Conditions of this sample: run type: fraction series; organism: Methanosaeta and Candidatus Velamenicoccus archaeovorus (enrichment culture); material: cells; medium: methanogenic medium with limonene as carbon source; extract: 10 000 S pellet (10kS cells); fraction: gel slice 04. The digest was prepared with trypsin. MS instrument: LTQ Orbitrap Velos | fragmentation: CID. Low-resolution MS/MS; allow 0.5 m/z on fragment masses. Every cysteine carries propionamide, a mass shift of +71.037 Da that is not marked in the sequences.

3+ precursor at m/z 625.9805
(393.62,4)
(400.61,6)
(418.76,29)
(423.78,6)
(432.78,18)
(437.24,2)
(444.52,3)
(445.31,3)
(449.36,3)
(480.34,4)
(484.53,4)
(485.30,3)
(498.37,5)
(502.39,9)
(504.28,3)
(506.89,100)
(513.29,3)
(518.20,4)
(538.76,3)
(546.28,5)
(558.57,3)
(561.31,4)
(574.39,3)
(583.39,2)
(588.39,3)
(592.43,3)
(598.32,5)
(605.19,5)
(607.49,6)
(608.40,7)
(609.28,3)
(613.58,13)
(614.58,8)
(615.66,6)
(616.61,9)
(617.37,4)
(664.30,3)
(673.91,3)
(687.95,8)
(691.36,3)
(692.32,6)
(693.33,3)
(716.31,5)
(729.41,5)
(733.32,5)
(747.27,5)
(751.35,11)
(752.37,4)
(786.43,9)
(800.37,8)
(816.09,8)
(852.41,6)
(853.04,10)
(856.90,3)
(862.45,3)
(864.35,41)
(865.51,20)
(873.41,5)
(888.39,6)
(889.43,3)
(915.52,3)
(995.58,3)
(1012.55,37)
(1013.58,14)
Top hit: TAM(+15.99)KDMGLPDANIQQVK
Estimated probability: 50%
Other possibilities: TAMKDM(+15.99)GLPDANIQQVK - 45%
Too few site-determining ions to place the modification firmly.
Annotation, assuming the first:
b8++ 432.78
y4+ 502.39
y9++ 506.89
y6+ 729.41
b7+ 751.35
b7+ isotope 752.37
b15++ 816.09
b8+ 864.35
y8+ 915.52
y9+ 1012.55
y9+ isotope 1013.58